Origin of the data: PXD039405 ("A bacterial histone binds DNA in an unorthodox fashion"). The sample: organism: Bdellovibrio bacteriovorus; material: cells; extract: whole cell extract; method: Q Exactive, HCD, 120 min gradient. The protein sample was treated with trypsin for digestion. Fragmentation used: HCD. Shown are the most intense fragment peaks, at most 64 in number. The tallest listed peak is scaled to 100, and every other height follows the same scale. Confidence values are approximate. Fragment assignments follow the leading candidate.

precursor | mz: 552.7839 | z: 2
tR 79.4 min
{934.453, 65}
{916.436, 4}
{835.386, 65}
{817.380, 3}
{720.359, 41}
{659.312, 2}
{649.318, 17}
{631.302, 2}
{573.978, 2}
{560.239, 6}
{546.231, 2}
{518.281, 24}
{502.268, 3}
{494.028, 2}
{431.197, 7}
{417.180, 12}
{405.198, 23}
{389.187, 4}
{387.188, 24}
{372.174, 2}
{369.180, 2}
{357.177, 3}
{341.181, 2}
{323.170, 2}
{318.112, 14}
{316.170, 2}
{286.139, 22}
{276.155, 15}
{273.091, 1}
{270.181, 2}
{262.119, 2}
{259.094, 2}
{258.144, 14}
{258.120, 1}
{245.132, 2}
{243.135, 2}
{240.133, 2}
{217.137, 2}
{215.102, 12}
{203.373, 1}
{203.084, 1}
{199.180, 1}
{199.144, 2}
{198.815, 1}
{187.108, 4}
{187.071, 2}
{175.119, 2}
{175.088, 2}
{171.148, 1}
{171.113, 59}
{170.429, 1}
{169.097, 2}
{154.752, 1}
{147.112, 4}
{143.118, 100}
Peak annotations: y1 (147.11) | y2 (276.16) | y3 (405.20) | y4 (518.28) | y5 (649.32) | y6 (720.36) | y7 (835.39) | y8 (934.45) | b2 (171.11) | b3 (270.18) | y2-18 (258.14) | y3-18 (387.19) | y7-18 (817.38) | y8-18 (916.44) | a2 (143.12) | internal VV-28 (171.15) | internal AM-28 (175.09) | internal DA (187.07) | internal VD-28 (187.11) | internal VV (199.14) | internal AM (203.08) | internal VD (215.10) | internal MI-28 (217.14) | internal IE (243.14) | internal MI (245.13) | internal EE (259.09) | internal VDA (286.14) | internal AMI (316.17) | internal DAM (318.11) | internal IEE (372.17) | internal VDAM (417.18) | internal DAMI (431.20)
Top candidate: AVVDAMIEEK
Estimated confidence: high, 99%
Modifications: none; Formula: C47H81N11O17S; Monoisotopic mass: 1103.5533 Da; Error: -0.0 ppm; Matched intensity: 92%; Bonds covered: 8 of 9; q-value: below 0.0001; From protein: CBS domain-containing protein (B9G79_03335, A0A1Z3N5A9); Location: 85-94; Protein's organism: Bdellovibrio bacteriovorus; Neutral mass: 1103.553 Da